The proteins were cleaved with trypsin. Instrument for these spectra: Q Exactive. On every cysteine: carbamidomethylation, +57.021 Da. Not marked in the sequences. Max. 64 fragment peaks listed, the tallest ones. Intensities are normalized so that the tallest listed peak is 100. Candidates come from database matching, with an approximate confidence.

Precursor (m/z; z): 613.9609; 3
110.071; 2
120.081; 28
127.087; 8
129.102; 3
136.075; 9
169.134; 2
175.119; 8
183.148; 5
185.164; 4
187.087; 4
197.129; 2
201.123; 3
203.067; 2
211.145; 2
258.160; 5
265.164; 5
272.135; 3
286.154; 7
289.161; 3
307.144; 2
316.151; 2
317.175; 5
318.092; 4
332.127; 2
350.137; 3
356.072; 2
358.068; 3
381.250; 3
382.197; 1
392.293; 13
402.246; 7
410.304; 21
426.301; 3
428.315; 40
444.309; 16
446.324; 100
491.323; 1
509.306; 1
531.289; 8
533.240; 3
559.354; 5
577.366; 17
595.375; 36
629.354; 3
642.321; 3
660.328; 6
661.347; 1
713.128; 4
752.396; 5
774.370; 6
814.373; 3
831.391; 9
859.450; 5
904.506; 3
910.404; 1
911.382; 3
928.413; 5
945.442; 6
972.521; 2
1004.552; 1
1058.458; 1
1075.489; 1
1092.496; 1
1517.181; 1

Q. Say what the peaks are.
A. y1 +R (175.12); y2 +N (289.16); y3 +L (402.25); y4 +E (531.29); y5 +E (660.33); y6 +N (774.37); y7 +G (831.39); y8 +N (945.44); y9 +F (1092.50); b2 +VW (286.15); y2-NH3 (272.14); y5-H2O (642.32); y7-NH3 (814.37); y8-NH3 (928.41); y9-NH3 (1075.49); a2 (258.16); internal SDL (316.15); immonium F (120.08)

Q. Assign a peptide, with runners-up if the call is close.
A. VWFSDLFNGNEELNR
Estimated confidence: confident

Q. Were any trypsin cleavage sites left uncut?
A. No site was missed.